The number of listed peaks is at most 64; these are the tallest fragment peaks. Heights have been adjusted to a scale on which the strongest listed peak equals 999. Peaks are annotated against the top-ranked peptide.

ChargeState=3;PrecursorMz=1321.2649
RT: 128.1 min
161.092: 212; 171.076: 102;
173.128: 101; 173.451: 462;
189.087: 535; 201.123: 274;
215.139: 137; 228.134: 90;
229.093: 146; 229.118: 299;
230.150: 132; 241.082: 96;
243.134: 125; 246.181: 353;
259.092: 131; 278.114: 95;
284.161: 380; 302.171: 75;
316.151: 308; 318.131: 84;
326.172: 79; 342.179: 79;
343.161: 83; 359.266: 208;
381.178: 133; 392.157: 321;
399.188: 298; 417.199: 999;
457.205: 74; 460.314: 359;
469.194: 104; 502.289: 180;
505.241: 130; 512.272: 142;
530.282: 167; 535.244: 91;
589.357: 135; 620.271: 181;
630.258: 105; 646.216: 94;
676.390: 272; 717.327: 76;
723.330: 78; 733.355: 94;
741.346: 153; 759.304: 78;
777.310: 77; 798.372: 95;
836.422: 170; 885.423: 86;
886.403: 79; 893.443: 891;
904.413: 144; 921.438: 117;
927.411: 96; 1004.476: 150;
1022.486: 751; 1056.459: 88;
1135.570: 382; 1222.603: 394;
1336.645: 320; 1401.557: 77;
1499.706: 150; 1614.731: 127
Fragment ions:
- b(4)+, 417.199
- y(8)+, 893.443
- y(9)+, 1022.486
- b(2)+, 189.087
- y(11)+, 1222.603
- y(10)+, 1135.570
- b(3)-H2O+, 284.161
- y(4)+, 460.314
- y(2)+, 246.181
- int NNY, 392.157
- y(12)+, 1336.645
- int SID, 316.151
- int ID, 229.118
- b(4)-H2O+, 399.188
- int SI, 201.123
- y(6)+, 676.390
- a(2)+, 161.092
- y(3)+, 359.266
- a(5)+, 502.289
- y(7)+, 836.422
- b(5)+, 530.282
- b(7)-NH3+, 741.346
- y(9)-H2O+, 1004.476
- y(13)+, 1499.706
- int NN, 229.093
- b(8)-NH3+, 904.413
- b(5)-H2O+, 512.272
- int TI, 215.139
- y(5)+, 589.357
- int TK, 230.150
- int EE, 259.092
- int INNY, 505.241
- y(14)+, 1614.731
- int IE, 243.134
- b(8)+, 921.438
- b(2)-H2O+, 171.076
- int SI-CO, 173.128
- int EE-H2O, 241.082
- int NY, 278.114
- int YIEE, 535.244
- int IN, 228.134
- int SET, 318.131
- int DIN, 343.161
- int INN, 342.179
- b(3)+, 302.171
- int DINN, 457.205
Interpretation: TSIDINNYIEEFTKYEEEEDYNSLEGC[Carbamidomethyl]SETIVK
Chance of being right: 99%
Modified residues: carbamidomethylation on C27; Calculated monoisotopic mass: 3960.7623 Da; Mass error: +2.7 ppm; Bonds covered: 18 of 32; Protein's organism: Fusobacterium nucleatum; Observed mass: 3960.773 Da; Residues the ladder does not order: T1-S2, N6-Y8, I9-E19, V32-K33

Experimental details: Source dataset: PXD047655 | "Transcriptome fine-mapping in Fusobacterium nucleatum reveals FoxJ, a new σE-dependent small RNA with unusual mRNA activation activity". The sample is from Fusobacterium nucleatum subsp. nucleatum ATCC 23726. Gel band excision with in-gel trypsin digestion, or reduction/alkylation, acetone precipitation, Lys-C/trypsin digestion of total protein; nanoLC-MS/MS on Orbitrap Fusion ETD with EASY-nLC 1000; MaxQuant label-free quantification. Protein digestion was performed with trypsin. Acquired on Orbitrap Fusion with HCD.